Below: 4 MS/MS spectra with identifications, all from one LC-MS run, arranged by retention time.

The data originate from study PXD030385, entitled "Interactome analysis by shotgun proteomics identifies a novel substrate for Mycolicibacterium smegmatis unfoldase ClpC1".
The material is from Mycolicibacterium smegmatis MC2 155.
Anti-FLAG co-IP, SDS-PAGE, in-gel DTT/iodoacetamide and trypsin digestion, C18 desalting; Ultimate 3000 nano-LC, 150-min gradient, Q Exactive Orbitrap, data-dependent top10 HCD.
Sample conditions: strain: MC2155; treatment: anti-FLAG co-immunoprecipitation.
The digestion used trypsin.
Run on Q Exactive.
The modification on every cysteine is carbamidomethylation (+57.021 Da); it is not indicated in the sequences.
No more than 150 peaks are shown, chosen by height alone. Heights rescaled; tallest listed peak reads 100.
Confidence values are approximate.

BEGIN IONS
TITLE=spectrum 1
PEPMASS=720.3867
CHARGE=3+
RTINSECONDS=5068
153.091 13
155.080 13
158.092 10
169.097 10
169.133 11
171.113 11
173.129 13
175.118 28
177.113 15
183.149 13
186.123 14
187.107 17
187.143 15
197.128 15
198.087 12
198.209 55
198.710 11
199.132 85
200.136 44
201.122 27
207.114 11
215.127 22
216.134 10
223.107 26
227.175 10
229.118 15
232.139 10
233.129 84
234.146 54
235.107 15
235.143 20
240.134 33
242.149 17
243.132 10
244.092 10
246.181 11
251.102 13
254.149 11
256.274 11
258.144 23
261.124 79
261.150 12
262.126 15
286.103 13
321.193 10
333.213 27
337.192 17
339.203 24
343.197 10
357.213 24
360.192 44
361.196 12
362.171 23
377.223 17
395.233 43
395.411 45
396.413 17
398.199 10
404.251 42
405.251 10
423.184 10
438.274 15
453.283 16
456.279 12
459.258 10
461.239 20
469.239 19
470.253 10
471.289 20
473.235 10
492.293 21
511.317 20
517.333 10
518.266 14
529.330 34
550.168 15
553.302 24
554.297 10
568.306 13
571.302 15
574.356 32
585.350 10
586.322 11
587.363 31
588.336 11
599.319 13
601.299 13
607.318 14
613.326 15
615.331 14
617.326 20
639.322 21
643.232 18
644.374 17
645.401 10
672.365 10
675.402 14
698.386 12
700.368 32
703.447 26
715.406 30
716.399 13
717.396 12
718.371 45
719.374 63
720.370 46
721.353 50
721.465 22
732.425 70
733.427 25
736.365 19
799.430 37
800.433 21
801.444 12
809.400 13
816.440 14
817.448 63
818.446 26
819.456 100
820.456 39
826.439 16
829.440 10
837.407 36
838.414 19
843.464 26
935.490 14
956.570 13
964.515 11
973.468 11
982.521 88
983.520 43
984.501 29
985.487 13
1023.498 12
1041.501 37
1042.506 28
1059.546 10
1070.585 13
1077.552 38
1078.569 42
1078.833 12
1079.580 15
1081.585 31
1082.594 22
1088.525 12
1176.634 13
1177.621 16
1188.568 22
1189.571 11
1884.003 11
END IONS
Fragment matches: 234.146 y2 +SK, 333.213 y3 +V, 404.251 y4 +A, 517.333 y5 +I, 574.356 y6 +G, 675.402 y7 +T, 732.425 y8 +G, 819.456 y9 +S, 982.521 y10 +Y, 1081.585 y11 +V, 258.144 b2 +EK, 357.213 b3 +V, 456.279 b4 +V, 571.302 b5 +D, 718.371 b6 +F, 817.448 b7 +V, 1077.552 b9 +PY, 1176.634 b10 +V, 216.134 y2-H2O, 715.406 y8-NH3, 964.515 y10-H2O, 1884.003 y18-NH3, 240.134 b2-H2O, 339.203 b3-H2O, 438.274 b4-H2O, 553.302 b5-H2O, 700.368 b6-H2O, 799.430 b7-H2O, 1059.546 b9-H2O, 1079.580 precursor 2+, 242.149 int GIA, 343.197 int TGIA, 360.192 int VPY, 362.171 int VDF, 459.258 int VPYV, 461.239 int VVDF, 361.196 int VPY isotope, 405.251 y4 isotope, 719.374 b6 isotope, 733.427 y8 isotope, 800.433 b7-H2O isotope, 801.444 b7-H2O 2nd isotope, 818.446 b7 isotope, 820.456 y9 isotope, 983.520 y10 isotope, 1082.594 y11 isotope
Best hit: EKVVDFVPYVYSGTGIAVSK picked at isotope +1
P(correct): 99%
Modifications: none
Matched intensity: 40%
Cleavages seen: 16 of 19
Measured neutral mass: 2158.138 Da (M+1 peak)

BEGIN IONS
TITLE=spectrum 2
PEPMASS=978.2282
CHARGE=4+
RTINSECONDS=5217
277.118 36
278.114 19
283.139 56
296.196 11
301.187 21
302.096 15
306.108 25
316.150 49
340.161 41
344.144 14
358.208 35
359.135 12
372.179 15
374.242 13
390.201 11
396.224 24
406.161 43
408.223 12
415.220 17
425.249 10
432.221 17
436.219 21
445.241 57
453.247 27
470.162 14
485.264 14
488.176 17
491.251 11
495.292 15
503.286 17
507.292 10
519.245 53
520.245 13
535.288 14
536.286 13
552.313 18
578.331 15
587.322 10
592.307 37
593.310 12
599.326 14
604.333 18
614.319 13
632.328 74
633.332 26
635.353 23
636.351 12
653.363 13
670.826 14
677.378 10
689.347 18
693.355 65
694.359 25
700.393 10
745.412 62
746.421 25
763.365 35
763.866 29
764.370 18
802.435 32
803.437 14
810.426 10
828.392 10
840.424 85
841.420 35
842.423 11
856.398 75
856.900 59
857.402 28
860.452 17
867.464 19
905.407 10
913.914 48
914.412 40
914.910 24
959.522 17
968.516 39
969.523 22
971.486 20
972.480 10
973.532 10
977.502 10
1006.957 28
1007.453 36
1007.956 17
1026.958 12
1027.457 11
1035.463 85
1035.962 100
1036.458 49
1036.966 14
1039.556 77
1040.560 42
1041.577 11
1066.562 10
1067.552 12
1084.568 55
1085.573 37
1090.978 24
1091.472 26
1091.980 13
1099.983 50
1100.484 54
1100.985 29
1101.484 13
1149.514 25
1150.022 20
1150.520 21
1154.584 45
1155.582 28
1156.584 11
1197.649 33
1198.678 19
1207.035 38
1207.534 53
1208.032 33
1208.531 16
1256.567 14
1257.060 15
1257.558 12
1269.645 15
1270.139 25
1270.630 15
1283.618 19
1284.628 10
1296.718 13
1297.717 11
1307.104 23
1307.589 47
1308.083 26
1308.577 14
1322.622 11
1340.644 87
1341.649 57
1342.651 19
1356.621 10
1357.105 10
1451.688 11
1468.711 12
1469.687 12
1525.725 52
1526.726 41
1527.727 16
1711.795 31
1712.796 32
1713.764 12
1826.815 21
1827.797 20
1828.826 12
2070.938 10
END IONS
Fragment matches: 301.187 y3 +GPK, 358.208 y4 +G, 445.241 y5 +S, 592.307 y6 +F, 693.355 y7 +T, 840.424 y8 +F, 968.516 y9 +K, 1039.556 y10 +A, 1154.584 y11 +D, 1283.618 y12 +E, 1340.644 y13 +G, 670.826 y13 2+, 1468.711 y14 +Q, 1525.725 y15 +G, 763.365 y15 2+, 1711.795 y17 +GE, 856.398 y17 2+, 1826.815 y18 +D, 913.914 y18 2+, 1006.957 y19 2+ +W, 1035.463 y20 2+ +G, 1099.983 y21 2+ +E, 1149.514 y22 2+ +V, 1207.035 y23 2+ +D, 1256.567 y24 2+ +V, 1356.621 y26 2+ +VT, 374.242 b3 +ILF, 503.286 b4 +E, 632.328 b5 +E, 745.412 b6 +I, 802.435 b7 +G, 1084.568 b10 +PGQ, 1197.649 b11 +L, 1296.718 b12 +V, 1451.688 y14-NH3, 905.407 y18-NH3 2+, 1026.958 y20-NH3 2+, 1090.978 y21-H2O 2+, 614.319 b5-H2O, 1066.562 b10-H2O, 604.333 a5, 277.118 int FE, 283.139 int PGQ, 302.096 int DGE, 316.150 int TVD, 340.161 int GPGQ, 344.144 int DVE, 359.135 int GWD, 372.179 int EEI, 390.201 int LFE, 396.224 int PGQL, 406.161 int FEE, 415.220 int VTVD, 488.176 int EGWD, 495.292 int PGQLV, 519.245 int LFEE, 520.245 int LFEE isotope, 593.310 y6 isotope, 633.332 b5 isotope, 694.359 y7 isotope, 746.421 b6 isotope, 763.866 y15 2+ isotope, 764.370 y15 2+ 2nd isotope, 803.437 b7 isotope, 841.420 y8 isotope, 842.423 y8 2nd isotope, 856.900 y17 2+ isotope, 857.402 y17 2+ 2nd isotope, 914.412 y18 2+ isotope, 914.910 y18 2+ 2nd isotope, 969.523 y9 isotope, 1007.453 y19 2+ isotope, 1007.956 y19 2+ 2nd isotope, 1027.457 y20-NH3 2+ isotope, 1035.962 y20 2+ isotope, 1036.458 y20 2+ 2nd isotope, 1036.966 y20 2+ 3rd isotope, 1040.560 y10 isotope, 1085.573 b10 isotope, 1091.472 y21-H2O 2+ isotope, 1091.980 y21-H2O 2+ 2nd isotope, 1100.484 y21 2+ isotope, 1100.985 y21 2+ 2nd isotope, 1101.484 y21 2+ 3rd isotope, 1150.022 y22 2+ isotope, 1150.520 y22 2+ 2nd isotope, 1155.582 y11 isotope, 1156.584 y11 2nd isotope, 1207.534 y23 2+ isotope, 1208.032 y23 2+ 2nd isotope, 1208.531 y23 2+ 3rd isotope, 1257.060 y24 2+ isotope, 1257.558 y24 2+ 2nd isotope, 1284.628 y12 isotope, 1297.717 b12 isotope, 1341.649 y13 isotope, 1342.651 y13 2nd isotope, 1526.726 y15 isotope, 1527.727 y15 2nd isotope, 1712.796 y17 isotope
Best hit: ILFEEIGPGQLVTVDVEGWDGEGQGEDAKFTFSGGPK picked at isotope +1
P(correct): 99%
Modifications: none
Matched intensity: 80%
Cleavages seen: 29 of 36
Measured neutral mass: 3908.884 Da (M+1 peak)

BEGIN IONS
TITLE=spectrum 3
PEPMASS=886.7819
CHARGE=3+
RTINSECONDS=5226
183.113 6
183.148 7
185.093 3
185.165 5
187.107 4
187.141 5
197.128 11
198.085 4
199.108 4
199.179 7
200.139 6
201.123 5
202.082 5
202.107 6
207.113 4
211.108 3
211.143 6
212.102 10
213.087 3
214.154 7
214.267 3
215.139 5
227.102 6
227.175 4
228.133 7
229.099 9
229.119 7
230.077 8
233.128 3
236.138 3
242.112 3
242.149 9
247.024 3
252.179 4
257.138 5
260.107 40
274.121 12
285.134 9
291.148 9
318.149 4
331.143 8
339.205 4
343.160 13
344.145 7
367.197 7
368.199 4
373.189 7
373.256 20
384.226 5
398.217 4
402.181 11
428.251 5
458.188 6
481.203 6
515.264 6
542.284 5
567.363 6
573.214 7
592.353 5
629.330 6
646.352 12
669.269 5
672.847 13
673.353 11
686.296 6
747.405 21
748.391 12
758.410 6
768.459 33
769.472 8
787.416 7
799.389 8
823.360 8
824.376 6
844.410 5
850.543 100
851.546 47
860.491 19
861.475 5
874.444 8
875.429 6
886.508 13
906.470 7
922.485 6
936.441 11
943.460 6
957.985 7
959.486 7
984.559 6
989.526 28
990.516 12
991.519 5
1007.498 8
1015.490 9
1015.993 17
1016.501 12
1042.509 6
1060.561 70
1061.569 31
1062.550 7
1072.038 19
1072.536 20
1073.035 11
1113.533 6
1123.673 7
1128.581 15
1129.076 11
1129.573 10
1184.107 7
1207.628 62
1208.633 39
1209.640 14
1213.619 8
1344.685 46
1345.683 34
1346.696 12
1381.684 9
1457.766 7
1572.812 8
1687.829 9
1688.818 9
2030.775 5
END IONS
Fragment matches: 373.256 y3 +VVR, 646.352 y6 +SAD, 747.405 y7 +T, 860.491 y8 +L, 989.526 y9 +E, 1060.561 y10 +A, 1207.628 y11 +F, 1344.685 y12 +H, 672.847 y12 2+, 1457.766 y13 +I, 1572.812 y14 +D, 1687.829 y15 +D, 844.410 y15 2+, 957.985 y17 2+ +NI, 1015.490 y18 2+ +D, 1072.038 y19 2+ +L, 1128.581 y20 2+ +I, 274.121 b3 +AAM, 402.181 b4 +Q, 515.264 b5 +I, 799.389 b14 2+, 542.284 y5-NH3, 629.330 y6-NH3, 1184.107 y21-NH3 2+, 331.143 int AMQ, 343.160 int LDN, 344.145 int IDD, 373.189 int MQI, 398.217 int IHF, 458.188 int DNID, 481.203 int DDIH, 673.353 y12 2+ isotope, 1015.993 y18 2+ isotope, 1016.501 y18 2+ 2nd isotope, 1061.569 y10 isotope, 1072.536 y19 2+ isotope, 1073.035 y19 2+ 2nd isotope, 1129.076 y20 2+ isotope, 1129.573 y20 2+ 2nd isotope, 1208.633 y11 isotope, 1209.640 y11 2nd isotope, 1345.683 y12 isotope, 1346.696 y12 2nd isotope, 1688.818 y15 isotope
Best hit: AAMQILDNIDDIHFAELTSADVVR picked at isotope +1
P(correct): 99%
Modifications: none
Matched intensity: 51%
Cleavages seen: 16 of 23
Measured neutral mass: 2657.324 Da (M+1 peak)

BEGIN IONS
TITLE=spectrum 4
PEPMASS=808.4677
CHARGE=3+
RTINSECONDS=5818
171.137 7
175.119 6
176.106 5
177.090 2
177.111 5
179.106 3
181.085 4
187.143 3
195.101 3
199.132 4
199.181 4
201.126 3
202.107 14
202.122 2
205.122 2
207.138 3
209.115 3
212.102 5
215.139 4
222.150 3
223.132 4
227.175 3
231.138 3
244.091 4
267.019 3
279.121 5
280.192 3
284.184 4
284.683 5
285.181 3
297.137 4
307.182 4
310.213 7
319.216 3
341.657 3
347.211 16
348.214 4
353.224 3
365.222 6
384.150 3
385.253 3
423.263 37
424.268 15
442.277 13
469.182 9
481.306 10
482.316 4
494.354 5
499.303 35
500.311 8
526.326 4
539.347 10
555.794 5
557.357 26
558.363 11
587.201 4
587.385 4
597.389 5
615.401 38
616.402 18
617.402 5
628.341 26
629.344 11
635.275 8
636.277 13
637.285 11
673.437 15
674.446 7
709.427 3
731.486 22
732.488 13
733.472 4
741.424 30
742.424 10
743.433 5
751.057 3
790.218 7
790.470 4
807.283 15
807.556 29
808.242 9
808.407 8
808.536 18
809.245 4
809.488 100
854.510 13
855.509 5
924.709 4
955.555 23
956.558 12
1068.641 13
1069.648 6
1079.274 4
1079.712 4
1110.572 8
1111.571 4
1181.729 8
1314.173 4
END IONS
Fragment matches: 175.119 y1 +R, 385.253 y3 +PI, 442.277 y4 +G, 499.303 y5 +G, 628.341 y6 +E, 741.424 y7 +L, 854.510 y8 +L, 955.555 y9 +T, 1068.641 y10 +L, 1181.729 y11 +L, 424.268 y4-H2O, 212.102 b3-H2O, 384.150 b5-H2O, 1110.572 b12-H2O, 244.091 int AGD, 629.344 y6 isotope, 742.424 y7 isotope, 743.433 y7 2nd isotope, 855.509 y8 isotope, 956.558 y9 isotope, 1069.648 y10 isotope, 1111.571 b12-H2O isotope
Best hit: GTAGDLTLAQLSILLTLLEGGPIR picked at isotope +1
P(correct): 90%
Modifications: none
Matched intensity: 28%
Cleavages seen: 10 of 23
Measured neutral mass: 2422.381 Da (M+1 peak)